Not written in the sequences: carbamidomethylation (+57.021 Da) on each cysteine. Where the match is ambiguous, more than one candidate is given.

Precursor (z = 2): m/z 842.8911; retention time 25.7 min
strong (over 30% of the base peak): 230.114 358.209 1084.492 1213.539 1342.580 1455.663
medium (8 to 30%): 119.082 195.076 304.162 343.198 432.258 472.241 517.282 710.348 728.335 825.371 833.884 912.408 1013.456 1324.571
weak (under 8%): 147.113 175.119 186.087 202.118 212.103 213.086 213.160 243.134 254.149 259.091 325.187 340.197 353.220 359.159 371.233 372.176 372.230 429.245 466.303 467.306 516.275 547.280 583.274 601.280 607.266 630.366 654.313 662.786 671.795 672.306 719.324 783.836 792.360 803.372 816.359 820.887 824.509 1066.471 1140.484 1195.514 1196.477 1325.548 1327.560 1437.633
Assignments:
147.113	y1
432.258	y3
547.280	y4
710.348	y5
825.371	y6
912.408	y7
1013.456	y8
1084.492	y9
1213.539	y10
607.266	y10^2
1342.580	y11
671.795	y11^2
1455.663	y12
728.335	y12^2
792.360	y13^2
230.114	b2
343.198	b3
472.241	b4
601.280	b5
1195.514	y10-18
1324.571	y11-18
1325.548	y11-17
662.786	y11-18^2
719.324	y12-18^2
212.103	b2-18
213.086	b2-17
325.187	b3-18
583.274	b5-18
654.313	b6-18
202.118	a2
833.884	parent-18^2
243.134	int IE
259.091	int EE
372.176	int IEE
Leading candidate: TQIEEATSDYDREK (firm, 99%)
Modifications: none | Formula: C69H109N19O30 | Monoisotopic mass: 1683.7588 Da | Precursor mass error: +5.3 ppm | Explained intensity: 70% | Precursor neutral mass: 1683.768 Da | Stretches of unproven order: R12-E13

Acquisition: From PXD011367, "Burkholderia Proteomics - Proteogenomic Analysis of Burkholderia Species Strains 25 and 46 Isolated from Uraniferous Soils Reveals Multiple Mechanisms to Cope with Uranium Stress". Sample origin: Burkholderia sp. H5.7(2011). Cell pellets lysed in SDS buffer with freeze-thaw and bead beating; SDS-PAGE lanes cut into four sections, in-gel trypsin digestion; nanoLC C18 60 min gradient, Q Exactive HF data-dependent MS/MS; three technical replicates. The sample: strain: SRS-46; genome: SAMN08567954; material: cells; treatment: untreated (no uranium); dose: 0 µM uranium; time: 1 day; medium: 4 M medium with 0.04% yeast extract. Protease: trypsin.